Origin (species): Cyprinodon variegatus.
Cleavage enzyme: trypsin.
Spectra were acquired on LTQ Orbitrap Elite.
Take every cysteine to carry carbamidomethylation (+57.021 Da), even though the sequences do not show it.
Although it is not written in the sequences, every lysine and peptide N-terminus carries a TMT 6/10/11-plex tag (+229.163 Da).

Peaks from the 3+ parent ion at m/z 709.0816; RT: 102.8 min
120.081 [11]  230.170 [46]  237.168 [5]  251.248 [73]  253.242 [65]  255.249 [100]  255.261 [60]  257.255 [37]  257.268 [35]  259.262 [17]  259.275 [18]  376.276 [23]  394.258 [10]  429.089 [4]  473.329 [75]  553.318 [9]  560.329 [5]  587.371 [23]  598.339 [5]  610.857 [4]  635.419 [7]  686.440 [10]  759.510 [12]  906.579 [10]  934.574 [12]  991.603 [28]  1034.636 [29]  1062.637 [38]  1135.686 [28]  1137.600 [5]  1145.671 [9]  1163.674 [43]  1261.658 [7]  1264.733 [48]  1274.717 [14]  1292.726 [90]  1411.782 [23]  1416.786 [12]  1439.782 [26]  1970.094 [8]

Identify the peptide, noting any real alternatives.
AKEFGATEFVNPK (high, 99%)

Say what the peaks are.
1292.726: b8, 473.329: y2, 1264.733: a8, 230.170: tag ion, 1163.674: b7, 1062.637: b6, 1034.636: a6, 1135.686: a7, 991.603: b5, 1439.782: b9, 376.276: y1, 587.371: y3, 1274.717: b8-H2O, 759.510: a3, 934.574: b4, 120.081: immonium F, 906.579: a4, 686.440: y4, 394.258: b3 2+, 1145.671: b7-H2O, 237.168: y2 2+